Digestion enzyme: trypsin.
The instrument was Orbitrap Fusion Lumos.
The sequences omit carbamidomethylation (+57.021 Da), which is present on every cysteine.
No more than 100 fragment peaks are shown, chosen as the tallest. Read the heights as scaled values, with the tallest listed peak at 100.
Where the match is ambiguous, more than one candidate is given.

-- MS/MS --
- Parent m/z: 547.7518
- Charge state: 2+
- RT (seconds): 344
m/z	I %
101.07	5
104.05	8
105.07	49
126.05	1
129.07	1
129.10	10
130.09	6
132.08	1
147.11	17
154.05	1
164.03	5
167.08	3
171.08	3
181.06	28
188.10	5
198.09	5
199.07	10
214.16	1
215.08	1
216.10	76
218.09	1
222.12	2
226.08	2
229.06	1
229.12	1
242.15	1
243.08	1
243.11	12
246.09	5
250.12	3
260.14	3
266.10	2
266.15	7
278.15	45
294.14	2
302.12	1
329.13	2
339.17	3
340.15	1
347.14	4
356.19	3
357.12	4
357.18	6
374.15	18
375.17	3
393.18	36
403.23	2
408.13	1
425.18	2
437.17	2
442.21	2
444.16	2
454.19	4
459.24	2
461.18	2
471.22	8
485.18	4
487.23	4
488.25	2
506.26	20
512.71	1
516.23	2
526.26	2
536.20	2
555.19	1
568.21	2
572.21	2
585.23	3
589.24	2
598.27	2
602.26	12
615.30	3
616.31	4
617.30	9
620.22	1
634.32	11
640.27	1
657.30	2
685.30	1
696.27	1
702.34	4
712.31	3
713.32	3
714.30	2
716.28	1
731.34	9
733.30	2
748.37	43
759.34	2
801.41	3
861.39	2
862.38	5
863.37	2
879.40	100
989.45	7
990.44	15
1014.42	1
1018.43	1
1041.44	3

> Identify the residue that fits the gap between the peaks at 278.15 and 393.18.
Gap 115.03: aspartate (D), residue mass 115.03.

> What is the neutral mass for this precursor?
1093.489 Da, which is the difference m/z − 1.00728 multiplied by 2.

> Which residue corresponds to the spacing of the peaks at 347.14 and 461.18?
A residue mass of 114.04, that of asparagine (N), matches the observed gap of 114.04.

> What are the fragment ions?
147.11 = y1, 278.15 = y2, 393.18 = y3, 506.26 = y4, 634.32 = y5, 748.37 = y6, 879.40 = y7, 216.10 = b2, 347.14 = b3, 461.18 = b4, 589.24 = b5, 129.10 = y1-H2O, 130.09 = y1-NH3, 260.14 = y2-H2O, 375.17 = y3-H2O, 488.25 = y4-H2O, 616.31 = y5-H2O, 617.30 = y5-NH3, 731.34 = y6-NH3, 861.39 = y7-H2O, 862.38 = y7-NH3, 989.45 = y8-H2O, 990.44 = y8-NH3, 198.09 = b2-H2O, 199.07 = b2-NH3, 329.13 = b3-H2O, 444.16 = b4-NH3, 572.21 = b5-NH3, 685.30 = b6-NH3, 188.10 = a2, 214.16 = QI-CO internal, 218.09 = MN-CO internal, 229.12 = ID internal, 242.15 = QI internal, 243.11 = NQ internal, 246.09 = MN internal, 356.19 = NQI internal, 357.18 = QID internal, 374.15 = QMN internal, 471.22 = NQID internal, 487.23 = MNQI internal, 101.07 = imm(Q), 104.05 = imm(M)

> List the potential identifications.
SQMNQIDMK
P(correct): 0.99

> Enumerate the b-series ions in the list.
b2, b3, b4 and b5.

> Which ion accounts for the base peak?
m/z 879.40 represents y7, namely the last 7 residues (MNQIDMK), charge 1+.

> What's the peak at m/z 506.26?
mz=506.26; ion=y4; description=the last 4 residues (IDMK), charge 1+